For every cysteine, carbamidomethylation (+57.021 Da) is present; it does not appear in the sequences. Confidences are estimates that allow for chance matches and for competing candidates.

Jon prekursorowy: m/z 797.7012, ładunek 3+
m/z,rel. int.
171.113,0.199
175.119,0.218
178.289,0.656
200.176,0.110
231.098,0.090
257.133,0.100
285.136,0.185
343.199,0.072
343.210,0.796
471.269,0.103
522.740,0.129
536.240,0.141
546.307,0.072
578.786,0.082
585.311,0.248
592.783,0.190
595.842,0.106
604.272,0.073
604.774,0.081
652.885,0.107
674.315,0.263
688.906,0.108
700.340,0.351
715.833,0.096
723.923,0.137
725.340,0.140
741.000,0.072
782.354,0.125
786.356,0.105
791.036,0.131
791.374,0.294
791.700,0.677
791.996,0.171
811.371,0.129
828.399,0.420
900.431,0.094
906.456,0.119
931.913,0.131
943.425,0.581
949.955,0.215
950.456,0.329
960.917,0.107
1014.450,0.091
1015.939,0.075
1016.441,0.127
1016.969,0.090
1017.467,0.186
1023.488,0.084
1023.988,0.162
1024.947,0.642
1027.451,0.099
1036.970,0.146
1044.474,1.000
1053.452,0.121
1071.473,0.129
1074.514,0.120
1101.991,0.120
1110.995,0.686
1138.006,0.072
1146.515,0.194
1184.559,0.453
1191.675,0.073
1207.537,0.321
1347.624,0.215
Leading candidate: VAMGGIGHTSCLYTDQDNQPAR
Confidence: secure
Modifications: only the fixed ones
Elemental formula: C98H155N31O35S2
Precursor error: +3.1 ppm
Intensity explained: 70%
Backbone bonds with an ion: 14 of 21
From protein: Bifunctional aldehyde-alcohol dehydrogenase AdhE (adhE, P0A9Q8)
Protein positions: 360-381
Neutral mass: 2390.082 Da
Termini: one end was not made by the enzyme
Order not shown by the fragments: M3-G4, G5-I6, G7-C11, P20-A21
Peak identities:
1044.47	y9+
343.21	y3+
1111.00	y20++
791.70	prec-H2O+++
1024.95	b19++
943.43	y8+
1184.56	b12+
828.40	y7+
700.34	y6+
1207.54	y10+
674.32	b13++
585.31	y5+
175.12	y1+
1347.62	b13+
171.11	b2+
1146.52	y21++
592.78	b12++
1017.47	y18++ isotope
1036.97	y19-NH3++
536.24	b11++
931.91	y16++
811.37	y7-NH3+
1071.47	b11+
522.74	y9++
1016.44	b19-NH3++
782.35	b15++
1101.99	y20-H2O++
960.92	b18++
471.27	y4+
1027.45	y9-NH3+
715.83	b14-H2O++
1016.97	y18++
604.77	y10++ isotope
1015.94	b19-H2O++
604.27	y10++
741.00	y20+++
1138.01	y21-NH3++

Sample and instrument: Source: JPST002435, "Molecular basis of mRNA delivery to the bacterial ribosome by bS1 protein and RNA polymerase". This sample is of Escherichia coli origin. Recorded for this sample: fraction: peptide SEC fraction 9. Protease used: trypsin. Acquired on Orbitrap Fusion Lumos with HCD.